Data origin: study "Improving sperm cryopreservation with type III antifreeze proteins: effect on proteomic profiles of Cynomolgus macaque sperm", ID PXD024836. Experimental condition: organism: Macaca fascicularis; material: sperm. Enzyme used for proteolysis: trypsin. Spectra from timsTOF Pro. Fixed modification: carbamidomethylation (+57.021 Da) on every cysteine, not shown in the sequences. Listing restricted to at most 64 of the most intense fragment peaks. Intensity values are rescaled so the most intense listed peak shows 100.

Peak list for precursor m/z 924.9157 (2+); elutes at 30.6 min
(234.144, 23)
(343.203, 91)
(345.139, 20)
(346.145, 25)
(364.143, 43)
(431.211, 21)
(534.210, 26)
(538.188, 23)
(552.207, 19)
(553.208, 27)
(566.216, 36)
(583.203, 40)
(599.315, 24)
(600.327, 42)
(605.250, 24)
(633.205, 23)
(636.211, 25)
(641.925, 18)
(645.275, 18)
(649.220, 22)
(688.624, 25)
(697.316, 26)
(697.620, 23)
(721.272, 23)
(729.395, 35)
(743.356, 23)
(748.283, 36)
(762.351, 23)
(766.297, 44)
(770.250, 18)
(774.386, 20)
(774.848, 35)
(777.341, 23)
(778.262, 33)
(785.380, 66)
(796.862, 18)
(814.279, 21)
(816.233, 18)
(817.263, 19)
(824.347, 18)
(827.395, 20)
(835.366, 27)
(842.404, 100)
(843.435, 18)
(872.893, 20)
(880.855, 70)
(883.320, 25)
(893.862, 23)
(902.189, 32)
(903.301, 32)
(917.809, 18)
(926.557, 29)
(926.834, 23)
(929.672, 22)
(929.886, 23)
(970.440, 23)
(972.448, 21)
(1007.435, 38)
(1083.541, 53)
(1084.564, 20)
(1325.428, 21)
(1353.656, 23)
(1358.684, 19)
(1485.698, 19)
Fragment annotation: {"y3": 343.203, "b3": 364.143, "b5": 552.207, "y6": 599.315, "b6-H2O": 649.220, "y15++": 743.356, "b7-H2O": 748.283, "b7": 766.297, "y8": 785.380, "y9": 842.404, "y10": 970.440, "b9": 1007.435, "y11": 1083.541, "y15": 1485.698}
Rank 1: EAYMGN(+0.98)VLQGGEGQAPAR
Conf.: toss-up
Alternatives: none in contention
Observed mass: 1847.817 Da